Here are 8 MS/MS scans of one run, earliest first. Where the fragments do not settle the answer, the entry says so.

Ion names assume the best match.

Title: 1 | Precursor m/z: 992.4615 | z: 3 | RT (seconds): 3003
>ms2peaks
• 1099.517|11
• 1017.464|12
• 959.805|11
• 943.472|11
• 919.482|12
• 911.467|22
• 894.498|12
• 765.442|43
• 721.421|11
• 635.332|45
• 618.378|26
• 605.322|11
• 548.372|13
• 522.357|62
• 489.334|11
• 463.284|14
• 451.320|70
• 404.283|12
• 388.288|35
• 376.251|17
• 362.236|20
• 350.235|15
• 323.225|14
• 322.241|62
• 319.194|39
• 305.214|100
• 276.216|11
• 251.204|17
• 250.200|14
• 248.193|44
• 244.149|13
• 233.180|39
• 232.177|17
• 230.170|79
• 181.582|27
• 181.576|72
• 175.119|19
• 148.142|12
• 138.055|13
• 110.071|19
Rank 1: not identified
Precursor neutral mass: 2974.363 Da

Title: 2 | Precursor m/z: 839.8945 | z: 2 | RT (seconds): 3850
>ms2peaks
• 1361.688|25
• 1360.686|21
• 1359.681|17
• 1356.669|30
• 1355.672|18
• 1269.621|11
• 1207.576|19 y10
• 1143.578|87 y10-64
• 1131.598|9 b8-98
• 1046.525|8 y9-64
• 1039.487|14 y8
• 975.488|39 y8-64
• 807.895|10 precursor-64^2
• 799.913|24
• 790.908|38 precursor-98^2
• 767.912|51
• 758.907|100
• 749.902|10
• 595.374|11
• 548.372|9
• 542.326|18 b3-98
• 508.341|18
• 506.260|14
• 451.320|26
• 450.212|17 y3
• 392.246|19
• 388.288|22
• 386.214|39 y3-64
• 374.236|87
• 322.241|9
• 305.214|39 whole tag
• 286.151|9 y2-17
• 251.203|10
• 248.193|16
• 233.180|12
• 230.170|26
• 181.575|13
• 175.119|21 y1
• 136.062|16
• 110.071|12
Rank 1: [+304.2071]-S[+79.9663]PAPTYLDM[+15.9949]QR
Posterior probability: 0.85
Molecular formula: C63[13C]7H113N16[15N]2O25PS | Bonds covered: 4 of 10 | Precursor neutral mass: 1677.774 Da

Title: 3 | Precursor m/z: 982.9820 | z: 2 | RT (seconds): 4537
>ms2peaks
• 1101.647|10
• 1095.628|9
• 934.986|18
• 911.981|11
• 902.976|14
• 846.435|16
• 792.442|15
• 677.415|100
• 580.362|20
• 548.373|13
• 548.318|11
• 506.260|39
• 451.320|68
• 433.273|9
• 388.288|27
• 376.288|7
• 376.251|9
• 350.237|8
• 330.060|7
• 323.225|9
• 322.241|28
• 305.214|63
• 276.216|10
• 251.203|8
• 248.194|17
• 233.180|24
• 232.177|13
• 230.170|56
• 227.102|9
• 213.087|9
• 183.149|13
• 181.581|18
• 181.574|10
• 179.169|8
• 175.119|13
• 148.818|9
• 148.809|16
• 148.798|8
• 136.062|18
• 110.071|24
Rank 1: no peptide assigned
Precursor neutral mass: 1963.949 Da

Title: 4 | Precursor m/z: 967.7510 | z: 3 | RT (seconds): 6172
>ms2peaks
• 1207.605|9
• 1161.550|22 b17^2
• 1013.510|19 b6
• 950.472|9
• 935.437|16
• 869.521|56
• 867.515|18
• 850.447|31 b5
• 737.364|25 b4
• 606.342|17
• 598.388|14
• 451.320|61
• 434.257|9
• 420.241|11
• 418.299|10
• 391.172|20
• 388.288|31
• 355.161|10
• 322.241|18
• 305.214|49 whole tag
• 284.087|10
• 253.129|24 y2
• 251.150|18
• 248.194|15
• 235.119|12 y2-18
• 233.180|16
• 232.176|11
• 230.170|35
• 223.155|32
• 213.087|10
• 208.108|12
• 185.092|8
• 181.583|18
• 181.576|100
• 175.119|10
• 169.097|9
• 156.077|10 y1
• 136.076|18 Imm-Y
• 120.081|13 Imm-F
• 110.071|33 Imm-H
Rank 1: [+304.2071]-TSEDLYLQFATSRC[+57.0215]ETDC[+57.0215]S[+79.9663]PH
Posterior probability: 0.85
Molecular formula: C112[13C]7H183N30[15N]2O46PS2 | Bonds covered: 6 of 20 | Precursor neutral mass: 2900.231 Da

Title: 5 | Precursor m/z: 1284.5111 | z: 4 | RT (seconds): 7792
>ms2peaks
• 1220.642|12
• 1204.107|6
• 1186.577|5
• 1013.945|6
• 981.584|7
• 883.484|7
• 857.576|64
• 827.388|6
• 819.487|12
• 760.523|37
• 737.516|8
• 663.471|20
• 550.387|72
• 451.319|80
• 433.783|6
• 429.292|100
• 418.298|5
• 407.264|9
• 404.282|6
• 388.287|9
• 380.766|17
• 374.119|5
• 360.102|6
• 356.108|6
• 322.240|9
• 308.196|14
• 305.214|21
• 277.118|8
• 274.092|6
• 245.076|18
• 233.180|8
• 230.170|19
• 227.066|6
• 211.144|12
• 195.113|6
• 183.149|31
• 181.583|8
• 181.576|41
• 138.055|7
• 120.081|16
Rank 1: none found
Precursor neutral mass: 5134.015 Da

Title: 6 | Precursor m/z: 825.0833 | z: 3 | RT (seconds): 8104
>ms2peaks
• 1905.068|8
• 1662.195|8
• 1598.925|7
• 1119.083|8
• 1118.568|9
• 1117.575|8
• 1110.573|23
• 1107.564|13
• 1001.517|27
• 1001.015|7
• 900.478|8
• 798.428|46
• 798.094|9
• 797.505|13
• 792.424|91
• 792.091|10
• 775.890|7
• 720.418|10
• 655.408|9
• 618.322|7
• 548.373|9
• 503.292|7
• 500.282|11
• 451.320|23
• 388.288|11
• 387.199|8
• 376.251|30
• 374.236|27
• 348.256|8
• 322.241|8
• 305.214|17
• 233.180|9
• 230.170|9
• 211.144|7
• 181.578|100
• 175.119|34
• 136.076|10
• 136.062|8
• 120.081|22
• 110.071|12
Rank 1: unknown
Precursor neutral mass: 2472.228 Da

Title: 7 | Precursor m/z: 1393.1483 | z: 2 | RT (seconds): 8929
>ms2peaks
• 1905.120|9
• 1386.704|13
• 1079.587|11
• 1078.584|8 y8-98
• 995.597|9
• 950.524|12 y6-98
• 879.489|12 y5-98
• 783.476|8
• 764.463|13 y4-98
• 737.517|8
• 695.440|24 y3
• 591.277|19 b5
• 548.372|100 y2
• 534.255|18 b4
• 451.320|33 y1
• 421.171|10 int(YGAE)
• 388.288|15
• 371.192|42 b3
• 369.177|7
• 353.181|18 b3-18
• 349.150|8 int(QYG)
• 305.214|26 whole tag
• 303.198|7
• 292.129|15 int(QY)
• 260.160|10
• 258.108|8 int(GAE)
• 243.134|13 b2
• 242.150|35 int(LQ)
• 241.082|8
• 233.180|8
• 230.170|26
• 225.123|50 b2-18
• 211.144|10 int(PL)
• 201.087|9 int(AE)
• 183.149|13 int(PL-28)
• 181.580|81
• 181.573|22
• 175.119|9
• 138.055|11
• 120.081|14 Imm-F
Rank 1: [+42.0106]-SLQYGAEETPLAGSYGAADS[+79.9663]FPK[+304.2071]
Posterior probability: 0.99
Molecular formula: C115[13C]7H183N26[15N]2O44P | Bonds covered: 7 of 22 | Precursor neutral mass: 2784.282 Da

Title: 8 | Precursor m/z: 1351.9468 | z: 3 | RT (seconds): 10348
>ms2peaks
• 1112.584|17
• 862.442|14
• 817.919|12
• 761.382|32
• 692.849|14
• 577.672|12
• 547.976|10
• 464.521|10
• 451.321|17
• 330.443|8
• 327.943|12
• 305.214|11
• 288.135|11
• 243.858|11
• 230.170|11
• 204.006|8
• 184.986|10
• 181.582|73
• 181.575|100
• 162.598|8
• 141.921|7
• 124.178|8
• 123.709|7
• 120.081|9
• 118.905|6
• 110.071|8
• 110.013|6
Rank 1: none found
Precursor neutral mass: 4052.819 Da

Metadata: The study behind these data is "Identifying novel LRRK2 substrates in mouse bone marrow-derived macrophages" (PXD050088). Organism: Mus musculus. The study asks how the Parkinson's disease-linked LRRK2 G2019S variant, and a kinase-dead D1994A mutant, change LRRK2 substrate phosphorylation in mouse bone marrow-derived macrophages after lysosomal damage. Wild-type and mutant macrophages, untreated or treated with LLOMe, were compared by TMTpro 16-plex proteomics and phosphoproteomics with four replicates per condition. Conditions of this sample: material: bone marrow-derived macrophages. The proteins underwent trypsin digestion. Fragmentation was carried out by HCD, with Orbitrap Eclipse as the instrument.